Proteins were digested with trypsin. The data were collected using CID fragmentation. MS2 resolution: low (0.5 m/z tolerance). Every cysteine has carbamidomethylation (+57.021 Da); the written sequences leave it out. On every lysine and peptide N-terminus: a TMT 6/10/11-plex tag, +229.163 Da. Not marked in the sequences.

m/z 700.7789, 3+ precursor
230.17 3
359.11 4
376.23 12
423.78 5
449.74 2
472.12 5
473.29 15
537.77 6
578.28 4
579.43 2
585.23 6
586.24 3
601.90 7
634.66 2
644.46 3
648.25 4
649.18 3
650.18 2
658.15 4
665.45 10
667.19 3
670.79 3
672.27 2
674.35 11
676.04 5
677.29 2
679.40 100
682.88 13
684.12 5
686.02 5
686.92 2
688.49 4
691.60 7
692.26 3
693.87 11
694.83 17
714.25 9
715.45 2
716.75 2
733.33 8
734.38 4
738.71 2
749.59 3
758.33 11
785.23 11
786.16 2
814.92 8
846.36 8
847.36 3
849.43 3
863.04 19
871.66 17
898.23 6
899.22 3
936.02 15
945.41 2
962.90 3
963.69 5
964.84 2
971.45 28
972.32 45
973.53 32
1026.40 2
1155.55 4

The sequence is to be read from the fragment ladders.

A precursor at m/z 700.7789 with charge 3+ means a neutral mass of 2099.315 Da.

y ions read from the C-terminal end; the starting point is water plus a proton (19.018):
y1 376.23: +357.21 = K(+229.16)
y2 733.33: +357.10 = K(+229.16)
y3 846.36: +113.03 = L/I
y4 945.41: +99.05 = V
Last y -> MH+ (whole peptide): 1154.91 = a gap that this step does not resolve

b series | from N-terminus | start H+ (1.007):
b2 472.12: +471.11 = possibly E + L/I, or N + Q, after taking off the terminal +229.16 (order not shown)
b3 585.23: +113.11 = L/I
b4 714.25: +129.02 = E
b5 785.23: +70.98 = A
b6 898.23: +113.00 = L/I
b7 1026.40: +128.17 = Q
b8 1155.55: +129.15 = E

Combined: (471.11 Da)LEALQEVLKK. These steps give only the mass of each gap. Any L could be I.

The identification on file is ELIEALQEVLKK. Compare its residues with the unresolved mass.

- (+229.16)-EL: calculated 471.290, observed 471.11
Total: 2099.317 Da calculated, 2099.315 Da from the precursor.

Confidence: 99%
Fragment annotation: y1 at 376.23; y2 at 733.33; y3 at 846.36; y4 at 945.41; y4++ at 473.29; y6++ at 601.90; y8++ at 693.87; y9++ at 758.33; y10++ at 814.92; y11++ at 871.66; b2 at 472.12; b3 at 585.23; b4 at 714.25; b5 at 785.23; b6 at 898.23; b7 at 1026.40; b8 at 1155.55; b8++ at 578.28; b11++ at 863.04; prec-H2O+++ at 694.83; b3 isotope at 586.24; b4 isotope at 715.45; y2 isotope at 734.38; b5 isotope at 786.16; y3 isotope at 847.36; b6 isotope at 899.22